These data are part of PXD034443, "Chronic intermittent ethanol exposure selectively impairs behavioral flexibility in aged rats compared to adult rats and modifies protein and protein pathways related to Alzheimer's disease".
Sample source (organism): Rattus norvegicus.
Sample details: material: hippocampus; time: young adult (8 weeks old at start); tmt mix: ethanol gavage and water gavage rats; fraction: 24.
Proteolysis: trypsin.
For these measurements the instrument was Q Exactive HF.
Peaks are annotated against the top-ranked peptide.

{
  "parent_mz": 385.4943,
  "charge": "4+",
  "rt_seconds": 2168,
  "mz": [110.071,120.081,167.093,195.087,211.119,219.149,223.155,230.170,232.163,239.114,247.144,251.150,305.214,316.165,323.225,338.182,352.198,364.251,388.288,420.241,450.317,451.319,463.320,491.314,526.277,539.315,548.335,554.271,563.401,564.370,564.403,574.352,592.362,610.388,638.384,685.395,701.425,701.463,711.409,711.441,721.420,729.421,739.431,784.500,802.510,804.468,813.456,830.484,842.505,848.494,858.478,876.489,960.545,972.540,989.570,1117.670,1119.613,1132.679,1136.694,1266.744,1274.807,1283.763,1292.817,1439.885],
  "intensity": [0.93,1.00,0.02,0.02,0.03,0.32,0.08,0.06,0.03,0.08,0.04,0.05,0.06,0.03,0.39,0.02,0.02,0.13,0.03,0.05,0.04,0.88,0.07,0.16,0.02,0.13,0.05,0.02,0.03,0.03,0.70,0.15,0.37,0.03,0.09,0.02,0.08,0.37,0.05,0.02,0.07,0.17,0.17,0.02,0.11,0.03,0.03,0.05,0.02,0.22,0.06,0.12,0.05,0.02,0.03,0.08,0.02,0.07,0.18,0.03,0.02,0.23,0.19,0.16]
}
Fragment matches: y(1) 451.319, y(2) 564.403, y(3) 701.463, y(4) 802.510, b(3) 638.384, y(4)-H2O 784.500, y(7)-H2O 1117.670, a(3) 610.388, int TH-CO 211.119, int HI-CO 223.155, int TH 239.114, int HI 251.150, int VTH 338.182, int THI 352.198, H immonium 110.071, F immonium 120.081, cleaved tag 305.214
Peptide: (tmtpro)-VFSVTHIK(tmtpro)
Match confidence: secure
Runners-up: n/a
Mods: a TMTpro tag on the N-terminus and a TMTpro tag on K8
Calculated monoisotopic mass: 1537.9477 Da
Precursor mass error: +0.2 ppm
From protein: Synaptic vesicle glycoprotein 2A (Sv2a, Q02563)
Residues whose order the peaks leave open: V1-S3